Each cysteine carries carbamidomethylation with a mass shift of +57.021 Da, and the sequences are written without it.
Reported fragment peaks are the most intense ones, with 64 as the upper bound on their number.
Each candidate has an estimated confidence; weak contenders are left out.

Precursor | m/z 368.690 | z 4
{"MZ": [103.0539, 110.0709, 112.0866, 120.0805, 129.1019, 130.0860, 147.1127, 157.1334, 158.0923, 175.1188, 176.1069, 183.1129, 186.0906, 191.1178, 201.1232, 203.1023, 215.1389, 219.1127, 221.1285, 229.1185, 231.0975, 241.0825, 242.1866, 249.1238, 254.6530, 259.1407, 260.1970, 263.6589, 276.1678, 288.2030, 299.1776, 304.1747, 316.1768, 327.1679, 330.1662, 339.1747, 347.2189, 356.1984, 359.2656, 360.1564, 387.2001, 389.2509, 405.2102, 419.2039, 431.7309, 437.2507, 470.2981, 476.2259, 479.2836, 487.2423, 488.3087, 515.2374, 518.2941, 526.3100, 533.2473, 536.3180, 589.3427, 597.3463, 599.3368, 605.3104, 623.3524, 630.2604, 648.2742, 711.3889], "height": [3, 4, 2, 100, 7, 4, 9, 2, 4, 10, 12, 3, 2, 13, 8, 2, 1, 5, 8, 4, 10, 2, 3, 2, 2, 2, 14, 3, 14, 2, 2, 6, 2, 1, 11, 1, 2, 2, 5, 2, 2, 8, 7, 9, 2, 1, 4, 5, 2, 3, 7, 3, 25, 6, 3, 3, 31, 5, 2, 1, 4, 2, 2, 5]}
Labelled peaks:
- 110.0709: immonium H
- 112.0866: immonium R-NH3
- 120.0805: immonium F
- 158.0923: y1-NH3
- 175.1188: y1
- 176.1069: y4(3+)
- 201.1232: int DL-CO
- 215.1389: int TI
- 229.1185: int DL
- 254.6530: y4-H2O(2+)
- 263.6589: y4(2+)
- 288.2030: y2
- 299.1776: y5(2+)
- 304.1747: b2
- 356.1984: y6(2+)
- 389.2509: y3
- 419.2039: b3
- 476.2259: b4
- 515.2374: b5-H2O
- 526.3100: y4
- 533.2473: b5
- 597.3463: y5
- 630.2604: b6-H2O
- 648.2742: b6
- 711.3889: y6
Assignment: RFDGGDLNAHTIR
Confidence in the match: 99%
Molecular formula: C62H98N22O20
Bond coverage: 11 of 12
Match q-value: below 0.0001
From protein: RNA recognition motif-containing protein (TGME49_305850, A0A125YMV8)
Protein positions: 356-368
Measured neutral mass: 1470.731 Da
Order taken from the database: R1-F2

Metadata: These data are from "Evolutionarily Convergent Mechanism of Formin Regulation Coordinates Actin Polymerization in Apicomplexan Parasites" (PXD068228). This one is from Toxoplasma gondii ME49. The study asks how formin 1 (FRM1) in Toxoplasma gondii is positioned at the parasite apex and regulated during the switch from intracellular replication to motility. Proteins bound to beads, likely co-purifying with FRM1, were identified by mass spectrometry; this revealed a complex with a protein methyltransferase. Sample details: strain: ME49; extract: in-gel tryptic digest. Cleavage enzyme: trypsin. Instrument used: Orbitrap Eclipse.